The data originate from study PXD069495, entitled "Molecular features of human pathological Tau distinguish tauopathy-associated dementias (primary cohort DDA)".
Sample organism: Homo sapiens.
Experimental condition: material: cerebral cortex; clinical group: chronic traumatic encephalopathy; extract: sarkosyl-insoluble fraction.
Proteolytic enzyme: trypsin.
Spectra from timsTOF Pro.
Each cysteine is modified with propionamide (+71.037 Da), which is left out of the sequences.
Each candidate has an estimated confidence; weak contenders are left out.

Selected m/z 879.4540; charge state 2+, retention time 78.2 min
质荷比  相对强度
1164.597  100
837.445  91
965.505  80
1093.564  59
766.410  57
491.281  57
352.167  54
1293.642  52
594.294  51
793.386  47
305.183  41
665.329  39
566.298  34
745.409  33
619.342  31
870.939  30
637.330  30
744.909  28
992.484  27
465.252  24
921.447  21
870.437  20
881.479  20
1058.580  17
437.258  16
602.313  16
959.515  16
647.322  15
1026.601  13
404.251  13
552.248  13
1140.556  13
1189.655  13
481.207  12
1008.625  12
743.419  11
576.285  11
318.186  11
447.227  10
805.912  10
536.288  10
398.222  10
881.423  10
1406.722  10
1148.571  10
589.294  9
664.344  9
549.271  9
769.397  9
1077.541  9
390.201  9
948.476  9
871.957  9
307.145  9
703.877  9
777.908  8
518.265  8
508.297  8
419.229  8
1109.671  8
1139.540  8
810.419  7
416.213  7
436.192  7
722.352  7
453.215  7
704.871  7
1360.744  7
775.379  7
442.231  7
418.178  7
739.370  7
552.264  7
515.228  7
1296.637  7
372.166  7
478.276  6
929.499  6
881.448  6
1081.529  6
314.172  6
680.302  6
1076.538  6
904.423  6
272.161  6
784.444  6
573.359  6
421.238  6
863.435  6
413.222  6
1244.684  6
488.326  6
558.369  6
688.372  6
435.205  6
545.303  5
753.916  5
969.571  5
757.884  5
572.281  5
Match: FGFLEAQQAFQSVGTK
Conf.: confident, 99%
Other candidates: -
Calculated monoisotopic mass: 1756.8784 Da
Precursor error: +8.5 ppm
Backbone bonds with an ion: 12 of 15
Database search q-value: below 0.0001
Taxon: Homo sapiens
Observed mass: 1756.893 Da
Residues the ladder does not order: G2-F3, G14-K16
Matched peaks: 305.18: y3, 404.25: y4, 491.28: y5, 619.34: y6, 766.41: y7, 837.45: y8, 419.23: y8²⁺, 965.51: y9, 1093.56: y10, 1164.60: y11, 1293.64: y12, 647.32: y12²⁺, 1406.72: y13, 703.88: y13²⁺, 805.91: y15²⁺, 352.17: b3, 465.25: b4, 594.29: b5, 665.33: b6, 793.39: b7, 921.45: b8, 992.48: b9, 1139.54: b10, 602.31: y6-NH3, 948.48: y9-NH3, 1076.54: y10-NH3, 576.29: b5-H2O, 775.38: b7-H2O, 904.42: b8-NH3, 437.26: a4, 566.30: a5, 637.33: a6, 870.44: parent-H2O²⁺, 870.94: parent-NH3²⁺, 314.17: internal LEA, 390.20: internal FLE, 442.23: internal LEAQ, 447.23: internal GFLE